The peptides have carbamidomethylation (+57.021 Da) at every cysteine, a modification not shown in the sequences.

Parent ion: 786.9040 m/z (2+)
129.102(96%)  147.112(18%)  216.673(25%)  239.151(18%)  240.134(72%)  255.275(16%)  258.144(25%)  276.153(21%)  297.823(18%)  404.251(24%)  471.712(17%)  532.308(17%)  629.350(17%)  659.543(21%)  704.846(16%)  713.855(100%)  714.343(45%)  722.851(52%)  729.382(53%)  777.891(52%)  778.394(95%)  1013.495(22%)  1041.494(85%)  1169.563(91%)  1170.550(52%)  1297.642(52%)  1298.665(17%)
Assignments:
147.11  y1
276.15  y2
404.25  y3
532.31  y4
629.35  y10++
729.38  y12++
471.71  b8++
1041.49  b9
1169.56  b10
1297.64  b11
713.86  b12++
129.10  y1-H2O
258.14  y2-H2O
704.85  b12-H2O++
1013.50  a9
777.89  prec-H2O++
778.39  prec-NH3++
Peptide: DAELRDNQVQKEK
Reliability: very strong, 99%
Elemental formula: C64H109N21O25
Precursor mass error: +2.0 ppm
Explained intensity: 70%
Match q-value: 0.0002
Order taken from the database: A2-E3, L4-Q8

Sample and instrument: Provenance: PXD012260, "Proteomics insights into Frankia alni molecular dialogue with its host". Taxon: Frankia alni ACN14a. Proteins were digested with trypsin. The measurements were made on Q Exactive.